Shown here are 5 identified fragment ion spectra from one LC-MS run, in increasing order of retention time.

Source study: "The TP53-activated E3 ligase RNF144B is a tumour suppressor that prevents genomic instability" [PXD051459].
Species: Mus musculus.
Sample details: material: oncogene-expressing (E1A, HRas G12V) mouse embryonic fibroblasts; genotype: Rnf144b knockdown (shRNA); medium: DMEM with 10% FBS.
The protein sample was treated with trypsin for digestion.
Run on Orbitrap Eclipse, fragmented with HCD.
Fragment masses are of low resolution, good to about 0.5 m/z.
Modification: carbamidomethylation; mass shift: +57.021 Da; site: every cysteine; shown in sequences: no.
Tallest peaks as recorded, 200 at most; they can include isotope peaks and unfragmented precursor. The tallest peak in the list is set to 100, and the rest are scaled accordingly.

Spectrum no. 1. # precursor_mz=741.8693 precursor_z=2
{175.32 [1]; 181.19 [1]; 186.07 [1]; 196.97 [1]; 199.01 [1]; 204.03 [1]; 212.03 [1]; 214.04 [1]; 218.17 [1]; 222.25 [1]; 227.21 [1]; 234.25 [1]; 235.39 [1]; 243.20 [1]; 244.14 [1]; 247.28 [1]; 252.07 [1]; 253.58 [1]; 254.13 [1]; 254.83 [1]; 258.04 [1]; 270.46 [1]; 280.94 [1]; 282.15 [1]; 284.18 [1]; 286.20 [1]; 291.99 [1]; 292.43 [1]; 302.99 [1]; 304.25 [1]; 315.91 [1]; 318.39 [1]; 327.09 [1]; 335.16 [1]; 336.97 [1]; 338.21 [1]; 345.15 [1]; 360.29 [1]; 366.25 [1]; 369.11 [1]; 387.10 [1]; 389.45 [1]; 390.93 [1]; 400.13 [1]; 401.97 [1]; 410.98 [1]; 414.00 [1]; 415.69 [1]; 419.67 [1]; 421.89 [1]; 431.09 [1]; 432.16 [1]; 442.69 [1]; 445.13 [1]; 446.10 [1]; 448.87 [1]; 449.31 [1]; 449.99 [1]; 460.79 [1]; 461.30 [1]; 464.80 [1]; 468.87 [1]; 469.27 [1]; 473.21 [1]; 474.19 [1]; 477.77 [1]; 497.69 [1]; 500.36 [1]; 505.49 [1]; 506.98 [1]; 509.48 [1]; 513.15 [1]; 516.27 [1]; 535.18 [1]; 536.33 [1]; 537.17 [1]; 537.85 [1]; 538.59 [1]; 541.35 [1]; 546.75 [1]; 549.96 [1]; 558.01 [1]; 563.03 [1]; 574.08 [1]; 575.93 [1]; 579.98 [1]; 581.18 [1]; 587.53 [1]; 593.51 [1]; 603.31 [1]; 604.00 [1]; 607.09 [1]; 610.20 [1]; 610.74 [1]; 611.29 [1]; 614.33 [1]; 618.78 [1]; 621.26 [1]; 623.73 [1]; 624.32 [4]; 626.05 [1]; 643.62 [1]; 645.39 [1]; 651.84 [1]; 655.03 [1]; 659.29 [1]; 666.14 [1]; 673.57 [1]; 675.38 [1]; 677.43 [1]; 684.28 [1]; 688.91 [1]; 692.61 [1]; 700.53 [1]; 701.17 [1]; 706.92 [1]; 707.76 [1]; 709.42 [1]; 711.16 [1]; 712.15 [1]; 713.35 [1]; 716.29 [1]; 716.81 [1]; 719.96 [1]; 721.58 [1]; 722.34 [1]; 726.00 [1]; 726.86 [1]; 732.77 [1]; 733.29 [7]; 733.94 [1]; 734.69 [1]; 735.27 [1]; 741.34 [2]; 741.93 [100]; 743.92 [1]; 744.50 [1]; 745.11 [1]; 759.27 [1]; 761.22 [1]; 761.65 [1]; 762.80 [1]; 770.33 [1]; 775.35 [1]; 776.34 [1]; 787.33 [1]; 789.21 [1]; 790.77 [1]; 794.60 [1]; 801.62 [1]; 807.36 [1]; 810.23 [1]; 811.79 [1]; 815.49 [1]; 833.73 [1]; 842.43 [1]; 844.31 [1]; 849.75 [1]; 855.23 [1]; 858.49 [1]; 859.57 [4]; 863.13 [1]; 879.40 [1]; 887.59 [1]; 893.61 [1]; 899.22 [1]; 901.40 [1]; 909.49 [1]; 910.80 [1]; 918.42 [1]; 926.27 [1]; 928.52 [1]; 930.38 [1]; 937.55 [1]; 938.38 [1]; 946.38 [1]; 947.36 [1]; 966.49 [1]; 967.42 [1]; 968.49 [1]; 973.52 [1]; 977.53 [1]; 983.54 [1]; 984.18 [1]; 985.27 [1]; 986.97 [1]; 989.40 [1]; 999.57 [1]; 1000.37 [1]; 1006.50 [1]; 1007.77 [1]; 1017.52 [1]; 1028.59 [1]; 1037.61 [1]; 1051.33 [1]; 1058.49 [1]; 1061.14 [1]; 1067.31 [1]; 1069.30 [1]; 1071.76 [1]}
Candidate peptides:
1. RSTTQVADSAYQR 0.99
Precursor error: +1.2 ppm; Order not shown by the fragments: R1-T3, Y11-R13
What each peak is: 733.29: precursor-H2O++; 624.32: y5+; 859.57: b8+; 1017.52: b10+; 744.50: b7+; 810.23: y7+; 946.38: b9+; 286.20: y2-NH3+; 537.17: y4+; 909.49: y8+; 842.43: b8-NH3+; 345.15: b3+; 227.21: b2-NH3+; 947.36: b9+ iso1; 928.52: b9-H2O+; 722.34: y6-NH3+; 1037.61: y9+

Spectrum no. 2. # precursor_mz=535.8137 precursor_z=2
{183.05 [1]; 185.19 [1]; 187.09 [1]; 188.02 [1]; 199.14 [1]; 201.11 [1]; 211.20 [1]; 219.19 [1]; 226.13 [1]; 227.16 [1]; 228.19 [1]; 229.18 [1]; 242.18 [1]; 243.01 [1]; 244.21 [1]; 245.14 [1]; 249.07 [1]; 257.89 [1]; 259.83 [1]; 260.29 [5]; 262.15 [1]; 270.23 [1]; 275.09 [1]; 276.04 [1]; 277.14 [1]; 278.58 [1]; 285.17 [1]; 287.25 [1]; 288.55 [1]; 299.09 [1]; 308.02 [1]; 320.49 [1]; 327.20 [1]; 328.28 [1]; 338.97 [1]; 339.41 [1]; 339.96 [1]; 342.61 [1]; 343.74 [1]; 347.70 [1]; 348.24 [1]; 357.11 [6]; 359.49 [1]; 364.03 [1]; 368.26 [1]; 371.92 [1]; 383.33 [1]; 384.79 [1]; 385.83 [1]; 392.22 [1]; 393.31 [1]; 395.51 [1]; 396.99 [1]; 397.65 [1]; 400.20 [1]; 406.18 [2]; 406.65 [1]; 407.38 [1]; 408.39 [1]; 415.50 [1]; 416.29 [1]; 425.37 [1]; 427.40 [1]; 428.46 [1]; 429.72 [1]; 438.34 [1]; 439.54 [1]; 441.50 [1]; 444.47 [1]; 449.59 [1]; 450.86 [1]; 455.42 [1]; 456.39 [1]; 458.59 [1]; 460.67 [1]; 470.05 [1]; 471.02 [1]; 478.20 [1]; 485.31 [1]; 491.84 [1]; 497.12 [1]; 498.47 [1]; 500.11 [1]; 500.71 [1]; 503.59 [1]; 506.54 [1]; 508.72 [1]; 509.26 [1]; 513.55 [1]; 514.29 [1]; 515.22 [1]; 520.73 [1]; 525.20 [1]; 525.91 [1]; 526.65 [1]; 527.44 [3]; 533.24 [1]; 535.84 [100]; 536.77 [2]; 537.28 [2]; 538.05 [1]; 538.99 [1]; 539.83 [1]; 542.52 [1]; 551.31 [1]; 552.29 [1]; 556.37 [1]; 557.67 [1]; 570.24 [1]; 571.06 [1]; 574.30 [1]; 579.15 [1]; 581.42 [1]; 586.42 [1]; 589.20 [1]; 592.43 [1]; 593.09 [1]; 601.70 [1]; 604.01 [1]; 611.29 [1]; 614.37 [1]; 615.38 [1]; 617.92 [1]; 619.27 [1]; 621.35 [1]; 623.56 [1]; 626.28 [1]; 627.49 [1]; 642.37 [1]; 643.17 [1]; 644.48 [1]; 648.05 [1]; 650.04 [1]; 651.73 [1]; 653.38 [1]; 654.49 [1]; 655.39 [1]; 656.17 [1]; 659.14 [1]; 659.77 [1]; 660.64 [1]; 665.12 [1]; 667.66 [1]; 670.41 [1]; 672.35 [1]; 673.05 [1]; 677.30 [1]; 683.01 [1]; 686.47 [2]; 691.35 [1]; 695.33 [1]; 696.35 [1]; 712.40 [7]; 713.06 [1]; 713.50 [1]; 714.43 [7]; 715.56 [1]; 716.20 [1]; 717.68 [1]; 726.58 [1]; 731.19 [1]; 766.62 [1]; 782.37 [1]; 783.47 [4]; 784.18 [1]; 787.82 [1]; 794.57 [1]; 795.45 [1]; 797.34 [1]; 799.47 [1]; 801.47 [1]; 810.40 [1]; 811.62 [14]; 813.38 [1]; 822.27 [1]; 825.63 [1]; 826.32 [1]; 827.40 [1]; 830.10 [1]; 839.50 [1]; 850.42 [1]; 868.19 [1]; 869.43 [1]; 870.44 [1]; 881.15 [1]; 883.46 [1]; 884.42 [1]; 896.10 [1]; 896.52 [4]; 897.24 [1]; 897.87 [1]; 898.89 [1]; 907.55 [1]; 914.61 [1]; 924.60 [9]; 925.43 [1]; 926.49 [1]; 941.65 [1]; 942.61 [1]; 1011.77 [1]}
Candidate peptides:
1. LRDETVPLK 0.99
Precursor error: -0.3 ppm; Order not shown by the fragments: L1-R2
What each peak is: 811.62: b7+; 924.60: b8+; 714.43: b6+; 260.29: y2+; 896.52: a8+; 686.47: y6+; 406.18: b7++; 615.38: b5+; 925.43: b8+ iso1; 514.29: b4+; 907.55: b8-NH3+; 696.35: b6-H2O+; 801.47: y7+; 715.56: b6+ iso1; 515.22: b4+ iso1

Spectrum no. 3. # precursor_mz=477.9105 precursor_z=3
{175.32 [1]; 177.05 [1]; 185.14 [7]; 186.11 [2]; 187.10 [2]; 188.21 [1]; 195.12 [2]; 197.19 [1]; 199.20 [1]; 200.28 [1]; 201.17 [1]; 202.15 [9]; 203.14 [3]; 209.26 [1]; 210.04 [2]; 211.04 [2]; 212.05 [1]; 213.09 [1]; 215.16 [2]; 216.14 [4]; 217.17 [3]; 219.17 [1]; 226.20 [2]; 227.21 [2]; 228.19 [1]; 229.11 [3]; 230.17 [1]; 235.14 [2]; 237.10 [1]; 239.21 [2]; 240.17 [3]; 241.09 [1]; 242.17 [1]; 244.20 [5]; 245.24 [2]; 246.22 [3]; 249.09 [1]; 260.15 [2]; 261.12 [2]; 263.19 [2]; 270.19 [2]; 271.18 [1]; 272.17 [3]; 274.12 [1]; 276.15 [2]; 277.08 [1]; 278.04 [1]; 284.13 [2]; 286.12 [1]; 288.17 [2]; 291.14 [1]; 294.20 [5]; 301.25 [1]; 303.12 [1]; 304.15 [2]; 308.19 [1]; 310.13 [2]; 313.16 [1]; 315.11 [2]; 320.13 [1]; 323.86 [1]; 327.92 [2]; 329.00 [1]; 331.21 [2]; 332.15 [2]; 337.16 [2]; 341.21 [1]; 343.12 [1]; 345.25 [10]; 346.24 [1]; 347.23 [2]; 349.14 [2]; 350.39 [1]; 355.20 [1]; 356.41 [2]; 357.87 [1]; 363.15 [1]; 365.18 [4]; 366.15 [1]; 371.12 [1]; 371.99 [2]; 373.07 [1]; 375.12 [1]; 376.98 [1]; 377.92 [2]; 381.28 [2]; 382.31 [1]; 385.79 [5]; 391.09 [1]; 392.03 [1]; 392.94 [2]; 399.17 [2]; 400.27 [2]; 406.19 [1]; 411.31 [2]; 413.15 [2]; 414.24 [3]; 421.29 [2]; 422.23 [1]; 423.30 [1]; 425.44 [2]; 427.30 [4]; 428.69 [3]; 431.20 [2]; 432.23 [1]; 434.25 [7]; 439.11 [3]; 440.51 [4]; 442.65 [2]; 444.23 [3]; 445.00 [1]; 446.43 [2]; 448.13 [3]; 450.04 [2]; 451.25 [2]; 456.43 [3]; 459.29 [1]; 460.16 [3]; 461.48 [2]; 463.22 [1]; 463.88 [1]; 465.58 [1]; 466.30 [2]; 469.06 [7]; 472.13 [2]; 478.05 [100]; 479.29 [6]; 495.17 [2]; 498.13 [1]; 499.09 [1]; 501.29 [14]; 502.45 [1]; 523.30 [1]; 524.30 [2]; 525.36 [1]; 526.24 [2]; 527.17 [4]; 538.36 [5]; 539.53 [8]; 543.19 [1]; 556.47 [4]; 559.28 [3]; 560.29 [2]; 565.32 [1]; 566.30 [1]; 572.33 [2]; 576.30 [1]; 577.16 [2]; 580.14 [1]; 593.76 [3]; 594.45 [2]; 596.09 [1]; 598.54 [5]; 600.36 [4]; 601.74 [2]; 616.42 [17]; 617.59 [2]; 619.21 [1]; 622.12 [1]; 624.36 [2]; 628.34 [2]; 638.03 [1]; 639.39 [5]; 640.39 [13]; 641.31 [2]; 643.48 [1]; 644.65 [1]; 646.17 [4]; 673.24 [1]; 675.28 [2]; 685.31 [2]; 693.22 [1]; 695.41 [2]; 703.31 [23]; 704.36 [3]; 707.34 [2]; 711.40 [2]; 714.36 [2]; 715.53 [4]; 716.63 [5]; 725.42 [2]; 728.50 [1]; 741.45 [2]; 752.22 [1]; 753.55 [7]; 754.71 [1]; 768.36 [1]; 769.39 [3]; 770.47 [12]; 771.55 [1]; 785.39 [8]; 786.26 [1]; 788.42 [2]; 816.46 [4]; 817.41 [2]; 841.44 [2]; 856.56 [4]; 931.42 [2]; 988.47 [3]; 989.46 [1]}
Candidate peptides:
1. ARSEDSGLDGVVAR 0.99
Precursor error: -1.2 ppm; Order not shown by the fragments: A1-S3, E4-G7, G10-V11, A13-R14
What each peak is: 703.31: b7+; 616.42: y6+; 501.29: y5+; 345.25: y3+; 816.46: b8+; 365.18: y7++; 704.36: b7+ iso1; 246.22: y2+; 229.11: y2-NH3+; 617.59: y6+ iso1; 315.11: b3+; 817.41: b8+ iso1; 931.42: b9+; 502.45: y5+ iso1

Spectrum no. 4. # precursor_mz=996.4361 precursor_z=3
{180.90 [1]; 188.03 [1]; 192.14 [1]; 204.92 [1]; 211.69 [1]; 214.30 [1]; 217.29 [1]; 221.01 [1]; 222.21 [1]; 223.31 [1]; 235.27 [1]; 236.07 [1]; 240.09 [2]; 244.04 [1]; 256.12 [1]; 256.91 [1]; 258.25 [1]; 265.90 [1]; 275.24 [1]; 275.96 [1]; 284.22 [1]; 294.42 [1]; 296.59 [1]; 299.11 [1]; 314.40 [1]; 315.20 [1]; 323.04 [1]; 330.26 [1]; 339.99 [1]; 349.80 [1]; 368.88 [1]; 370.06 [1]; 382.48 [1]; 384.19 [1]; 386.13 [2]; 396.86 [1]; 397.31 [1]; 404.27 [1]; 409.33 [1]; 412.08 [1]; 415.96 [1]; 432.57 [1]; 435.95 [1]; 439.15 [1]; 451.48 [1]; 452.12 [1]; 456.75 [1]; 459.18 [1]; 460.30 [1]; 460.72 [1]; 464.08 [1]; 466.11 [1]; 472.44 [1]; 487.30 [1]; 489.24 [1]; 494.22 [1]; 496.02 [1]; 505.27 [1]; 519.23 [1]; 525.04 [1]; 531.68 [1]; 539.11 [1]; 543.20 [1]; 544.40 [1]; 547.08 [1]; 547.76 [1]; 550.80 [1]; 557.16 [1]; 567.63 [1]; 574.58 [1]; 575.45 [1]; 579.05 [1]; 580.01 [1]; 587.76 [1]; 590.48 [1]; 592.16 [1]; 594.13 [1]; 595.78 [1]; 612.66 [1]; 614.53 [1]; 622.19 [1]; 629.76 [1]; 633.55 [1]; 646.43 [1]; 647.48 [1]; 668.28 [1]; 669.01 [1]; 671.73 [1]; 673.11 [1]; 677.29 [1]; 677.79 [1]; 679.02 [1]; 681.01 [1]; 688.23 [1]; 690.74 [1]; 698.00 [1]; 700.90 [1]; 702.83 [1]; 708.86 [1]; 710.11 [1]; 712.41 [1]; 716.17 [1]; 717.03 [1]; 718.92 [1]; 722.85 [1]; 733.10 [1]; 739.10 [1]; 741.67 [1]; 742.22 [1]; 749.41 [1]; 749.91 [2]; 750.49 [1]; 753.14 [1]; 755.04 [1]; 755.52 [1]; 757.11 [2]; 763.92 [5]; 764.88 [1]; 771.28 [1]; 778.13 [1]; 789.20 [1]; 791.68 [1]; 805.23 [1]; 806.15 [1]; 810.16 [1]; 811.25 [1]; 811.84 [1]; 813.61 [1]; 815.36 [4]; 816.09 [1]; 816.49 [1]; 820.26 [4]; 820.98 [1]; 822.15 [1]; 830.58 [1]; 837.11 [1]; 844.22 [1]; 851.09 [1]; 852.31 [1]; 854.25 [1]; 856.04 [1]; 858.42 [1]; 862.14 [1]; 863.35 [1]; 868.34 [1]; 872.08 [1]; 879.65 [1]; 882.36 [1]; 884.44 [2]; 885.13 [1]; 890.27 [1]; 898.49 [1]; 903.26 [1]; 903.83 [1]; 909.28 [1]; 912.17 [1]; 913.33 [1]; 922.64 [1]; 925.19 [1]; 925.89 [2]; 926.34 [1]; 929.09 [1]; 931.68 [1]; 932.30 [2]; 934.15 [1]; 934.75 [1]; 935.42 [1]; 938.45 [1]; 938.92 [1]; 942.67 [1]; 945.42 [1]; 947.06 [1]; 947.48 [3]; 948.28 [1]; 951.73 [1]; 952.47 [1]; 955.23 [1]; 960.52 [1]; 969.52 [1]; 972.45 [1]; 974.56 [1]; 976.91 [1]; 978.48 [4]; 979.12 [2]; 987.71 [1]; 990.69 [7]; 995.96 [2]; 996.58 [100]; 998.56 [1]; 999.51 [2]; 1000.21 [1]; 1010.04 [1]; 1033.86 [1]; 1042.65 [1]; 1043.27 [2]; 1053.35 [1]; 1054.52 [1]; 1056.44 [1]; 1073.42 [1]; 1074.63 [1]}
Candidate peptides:
1. RGGGGGDEEPGEYQHIQTESPESADEQK 0.99
Precursor error: +1.7 ppm; Order not shown by the fragments: R1-D7, Y13-H15, Q17-E19, P21-E22, S23-A24, Q27-K28
What each peak is: 763.92: b15++; 820.26: b16++; 815.36: b9+; 999.51: b19++; 1043.27: b20++; 969.52: b11+; 903.26: y8+; 557.16: b7+; 1010.04: y17++; 677.29: y6+; 456.75: b10++; 275.24: y2+; 945.42: y16++; 519.23: y4+; 404.27: y3+

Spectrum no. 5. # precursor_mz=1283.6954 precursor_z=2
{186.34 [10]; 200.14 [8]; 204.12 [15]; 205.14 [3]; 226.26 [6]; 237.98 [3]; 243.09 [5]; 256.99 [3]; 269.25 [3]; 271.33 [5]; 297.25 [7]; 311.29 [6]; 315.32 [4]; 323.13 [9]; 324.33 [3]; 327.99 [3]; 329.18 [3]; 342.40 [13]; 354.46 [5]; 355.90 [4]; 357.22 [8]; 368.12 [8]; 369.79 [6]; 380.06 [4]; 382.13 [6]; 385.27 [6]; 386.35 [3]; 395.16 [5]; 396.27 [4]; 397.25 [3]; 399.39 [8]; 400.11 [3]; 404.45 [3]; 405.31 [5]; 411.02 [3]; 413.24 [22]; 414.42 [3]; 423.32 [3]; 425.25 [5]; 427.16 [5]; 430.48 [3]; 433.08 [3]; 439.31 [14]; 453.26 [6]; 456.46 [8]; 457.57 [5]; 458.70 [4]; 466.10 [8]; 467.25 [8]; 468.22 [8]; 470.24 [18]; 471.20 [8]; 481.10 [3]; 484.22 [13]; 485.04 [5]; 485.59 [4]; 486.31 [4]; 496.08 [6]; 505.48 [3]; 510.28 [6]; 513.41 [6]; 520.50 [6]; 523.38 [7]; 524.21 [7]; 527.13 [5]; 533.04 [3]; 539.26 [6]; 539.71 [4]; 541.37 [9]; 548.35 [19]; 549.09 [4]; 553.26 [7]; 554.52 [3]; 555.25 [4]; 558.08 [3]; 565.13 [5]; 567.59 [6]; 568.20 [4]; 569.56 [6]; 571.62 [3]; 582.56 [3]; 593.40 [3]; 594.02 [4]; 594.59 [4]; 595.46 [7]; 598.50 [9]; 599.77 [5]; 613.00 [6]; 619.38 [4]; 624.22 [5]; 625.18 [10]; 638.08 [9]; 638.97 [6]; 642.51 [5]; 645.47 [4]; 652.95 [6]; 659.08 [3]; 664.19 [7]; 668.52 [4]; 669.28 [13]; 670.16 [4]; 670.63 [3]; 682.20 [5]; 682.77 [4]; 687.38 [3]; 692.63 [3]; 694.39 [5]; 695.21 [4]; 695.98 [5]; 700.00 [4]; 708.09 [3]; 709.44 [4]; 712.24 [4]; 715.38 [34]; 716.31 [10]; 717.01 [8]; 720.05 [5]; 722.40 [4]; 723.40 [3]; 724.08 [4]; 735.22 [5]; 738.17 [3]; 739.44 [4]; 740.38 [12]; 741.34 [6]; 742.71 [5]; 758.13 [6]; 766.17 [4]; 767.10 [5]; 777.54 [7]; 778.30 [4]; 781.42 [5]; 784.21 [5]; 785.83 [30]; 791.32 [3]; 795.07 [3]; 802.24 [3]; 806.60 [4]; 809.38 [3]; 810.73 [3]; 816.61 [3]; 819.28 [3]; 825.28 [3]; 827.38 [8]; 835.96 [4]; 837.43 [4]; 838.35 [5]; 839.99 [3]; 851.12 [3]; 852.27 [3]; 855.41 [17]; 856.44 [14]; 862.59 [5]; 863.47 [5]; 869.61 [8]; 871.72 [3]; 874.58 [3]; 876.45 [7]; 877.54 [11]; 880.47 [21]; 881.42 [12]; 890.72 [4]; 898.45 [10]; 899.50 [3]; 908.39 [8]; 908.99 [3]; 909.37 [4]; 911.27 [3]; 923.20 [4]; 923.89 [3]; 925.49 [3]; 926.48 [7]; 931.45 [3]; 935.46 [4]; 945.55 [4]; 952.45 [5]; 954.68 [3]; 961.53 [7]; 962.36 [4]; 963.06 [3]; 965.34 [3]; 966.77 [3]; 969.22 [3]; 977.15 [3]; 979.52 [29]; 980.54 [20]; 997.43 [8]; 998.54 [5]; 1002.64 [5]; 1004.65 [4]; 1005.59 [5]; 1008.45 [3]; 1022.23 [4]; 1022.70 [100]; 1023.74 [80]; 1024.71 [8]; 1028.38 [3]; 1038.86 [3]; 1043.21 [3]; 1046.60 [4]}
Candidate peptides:
1. GAAAAAAGQAGTVPPGAPGAPPLPGMAIVK 0.90
Precursor error: +1.0 ppm; Order not shown by the fragments: G1-A3, G11-T12, P14-A20, P21-L23, P24-K30
What each peak is: 1022.70: y10+; 1023.74: y10+ iso1; 715.38: y7+; 785.83: y17++; 979.52: b13-H2O+; 413.24: b6+; 880.47: b12-H2O+; 484.22: b7+; 342.40: b5+ or y3-NH3+; 669.28: b9+; 740.38: b10+; 898.45: b12+; 716.31: y7+ iso1; 541.37: b8+; 200.14: b3+; 466.10: b7-H2O+; 741.34: b10+ iso1; 485.04: b7+ iso1; 670.16: b9+ iso1; 899.50: b12+ iso1; 414.42: b6+ iso1